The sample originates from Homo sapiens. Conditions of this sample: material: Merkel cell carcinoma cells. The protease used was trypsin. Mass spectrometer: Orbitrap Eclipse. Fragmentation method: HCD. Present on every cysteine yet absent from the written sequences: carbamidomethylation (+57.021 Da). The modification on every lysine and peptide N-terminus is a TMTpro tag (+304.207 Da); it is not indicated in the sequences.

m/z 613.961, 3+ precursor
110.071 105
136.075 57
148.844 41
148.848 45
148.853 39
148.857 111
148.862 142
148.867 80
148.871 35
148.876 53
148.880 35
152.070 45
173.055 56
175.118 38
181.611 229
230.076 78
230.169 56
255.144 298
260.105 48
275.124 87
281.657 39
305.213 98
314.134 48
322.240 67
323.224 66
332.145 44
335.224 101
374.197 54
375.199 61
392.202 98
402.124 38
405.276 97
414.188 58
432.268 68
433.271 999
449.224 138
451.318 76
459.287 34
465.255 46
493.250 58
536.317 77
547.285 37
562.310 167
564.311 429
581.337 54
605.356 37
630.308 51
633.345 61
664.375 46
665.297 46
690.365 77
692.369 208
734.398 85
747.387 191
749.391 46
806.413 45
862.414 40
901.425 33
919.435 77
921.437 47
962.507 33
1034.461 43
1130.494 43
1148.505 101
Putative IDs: {"QMQGGDGDGGALGHHV": "99%"}
Formula: C69[13C]7H119N23[15N]2O26S
Calculated monoisotopic mass: 1838.8654 Da
Matched intensity: 66%
Bonds covered: 14 of 15
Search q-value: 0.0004
From protein: Septin-2 (SEPTIN2, Q15019)
Species: Homo sapiens
Measured neutral mass: 1838.861 Da
Termini: one end was not made by the enzyme
Order taken from the database: H15-V16
Matched peaks:
mz,ion
433.271,b1
564.311,b2
255.144,y2
692.369,b3
747.387,y8
562.310,y5
449.224,y4
110.071,H immonium
1148.505,y13
392.202,y3
305.213,intact tag
405.276,a1
275.124,internal HH
230.076,internal GGD
536.317,a2
919.435,y10
690.365,y7
633.345,y6
173.055,internal GD
374.197,y8^2
260.105,internal MQ
921.437,b6
749.391,b4
664.375,a3
806.413,b5
332.145,internal GHH
1034.461,y11
1130.494,y13-18
862.414,y9
281.657,y5^2
547.285,b2-17
901.425,y10-18